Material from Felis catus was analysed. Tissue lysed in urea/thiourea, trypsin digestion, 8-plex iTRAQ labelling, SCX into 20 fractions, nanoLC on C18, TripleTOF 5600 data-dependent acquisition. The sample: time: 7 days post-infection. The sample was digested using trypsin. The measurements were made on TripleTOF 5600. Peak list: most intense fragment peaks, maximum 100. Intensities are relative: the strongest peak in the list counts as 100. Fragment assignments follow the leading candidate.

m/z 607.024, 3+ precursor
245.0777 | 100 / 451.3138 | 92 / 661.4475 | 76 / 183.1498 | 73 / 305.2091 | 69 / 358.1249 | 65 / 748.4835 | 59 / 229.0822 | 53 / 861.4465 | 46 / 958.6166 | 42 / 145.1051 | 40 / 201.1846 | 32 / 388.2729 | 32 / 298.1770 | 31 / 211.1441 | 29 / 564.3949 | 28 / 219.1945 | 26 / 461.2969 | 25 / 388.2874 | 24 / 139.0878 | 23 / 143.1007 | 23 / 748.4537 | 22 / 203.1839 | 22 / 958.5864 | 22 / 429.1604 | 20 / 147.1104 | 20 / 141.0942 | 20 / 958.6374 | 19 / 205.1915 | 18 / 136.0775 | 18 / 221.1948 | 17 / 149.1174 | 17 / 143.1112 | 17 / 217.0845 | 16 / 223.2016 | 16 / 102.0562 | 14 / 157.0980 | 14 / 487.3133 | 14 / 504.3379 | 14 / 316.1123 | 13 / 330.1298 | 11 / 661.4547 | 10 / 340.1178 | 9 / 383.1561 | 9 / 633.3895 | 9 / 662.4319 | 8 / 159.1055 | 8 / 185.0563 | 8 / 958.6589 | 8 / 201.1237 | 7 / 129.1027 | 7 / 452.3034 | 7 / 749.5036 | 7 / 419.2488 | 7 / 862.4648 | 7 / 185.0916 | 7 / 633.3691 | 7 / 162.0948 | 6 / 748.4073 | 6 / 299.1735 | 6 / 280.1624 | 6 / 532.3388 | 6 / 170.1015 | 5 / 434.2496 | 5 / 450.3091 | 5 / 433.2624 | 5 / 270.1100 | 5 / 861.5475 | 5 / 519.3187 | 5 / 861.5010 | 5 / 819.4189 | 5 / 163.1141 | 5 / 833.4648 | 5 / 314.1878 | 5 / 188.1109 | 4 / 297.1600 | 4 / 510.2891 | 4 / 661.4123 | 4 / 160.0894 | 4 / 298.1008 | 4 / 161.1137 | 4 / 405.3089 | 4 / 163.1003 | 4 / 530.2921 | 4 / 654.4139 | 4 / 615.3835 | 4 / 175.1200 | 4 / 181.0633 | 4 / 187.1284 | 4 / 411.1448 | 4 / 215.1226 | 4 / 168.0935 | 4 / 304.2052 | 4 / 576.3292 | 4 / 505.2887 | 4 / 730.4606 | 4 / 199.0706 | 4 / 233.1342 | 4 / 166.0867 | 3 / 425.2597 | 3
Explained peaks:
- b2, 229.0822
- int(PIS-H2O), 280.1624
- int(DEA-H2O), 298.1008
- int(PIS), 298.1770
- tag ion, 305.2091
- int(DEA), 316.1123
- a3, 330.1298
- b3-H2O, 340.1178
- b3, 358.1249
- b4-H2O, 411.1448
- b4, 429.1604
- y1, 451.3138
- y2, 564.3949
- y3, 661.4547
- int(DEAK[iTRAQ8plex]), 748.4073
- y4, 748.4835
- a5, 833.4648
- b5, 861.4465
- y6, 958.6166
Proposed peptide: [Acetyl]-ADEAK[iTRAQ8plex]PISPLK[iTRAQ8plex] (very strong, 99%)
Modifications: acetylation on the N-terminus, an iTRAQ 8-plex tag on K5 and an iTRAQ 8-plex tag on K11; From protein: Solute carrier family 25 member 20 (SLC25A20, A0ABI8AT07); Measured neutral mass: 1818.050 Da